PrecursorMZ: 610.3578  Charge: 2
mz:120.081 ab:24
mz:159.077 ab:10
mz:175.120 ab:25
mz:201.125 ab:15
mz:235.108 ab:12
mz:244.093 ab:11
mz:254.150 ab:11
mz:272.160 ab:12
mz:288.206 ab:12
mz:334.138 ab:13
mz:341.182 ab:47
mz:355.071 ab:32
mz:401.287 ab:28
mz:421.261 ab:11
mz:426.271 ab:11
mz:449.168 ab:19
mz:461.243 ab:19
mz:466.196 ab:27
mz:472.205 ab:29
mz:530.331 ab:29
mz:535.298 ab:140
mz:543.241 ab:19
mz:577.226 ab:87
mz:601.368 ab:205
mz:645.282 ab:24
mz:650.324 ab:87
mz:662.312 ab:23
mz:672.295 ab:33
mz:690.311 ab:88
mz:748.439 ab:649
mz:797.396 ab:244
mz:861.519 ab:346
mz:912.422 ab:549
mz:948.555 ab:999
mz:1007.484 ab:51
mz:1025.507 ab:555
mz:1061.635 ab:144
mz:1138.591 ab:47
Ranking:
* SALSLFAELIR, almost certain
Formula: C56H94N14O16; Intensity explained: 55%; Bonds covered: 9 of 10; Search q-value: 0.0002; Precursor neutral mass: 1218.701 Da
Peak labels: 120.081: imm F, 159.077: b2, 175.120: y1, 201.125: LS internal, 254.150: b3-H2O, 272.160: b3, 288.206: y2, 341.182: b4-H2O, 401.287: y3, 461.243: LFAE internal, 530.331: y4, 601.368: y5, 748.439: y6, 861.519: y7, 948.555: y8, 1061.635: y9

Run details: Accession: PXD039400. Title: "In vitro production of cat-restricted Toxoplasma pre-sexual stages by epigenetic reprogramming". The study's record names Homo sapiens and Toxoplasma gondii RH. Recorded for this sample: strain: RH AP2XII-1 mAID / AP2XI-2 mAID; material: infected human foreskin fibroblast cells; genotype: AP2XII-1 and AP2XI-2 conditional double knockdown (auxin-inducible degron); treatment: indole-3-acetic acid (AP2 depletion); time: 48 h; medium: DMEM with 10% fetal bovine serum. Enzymatic digestion was performed using trypsin. The peptides were measured on Q Exactive HF.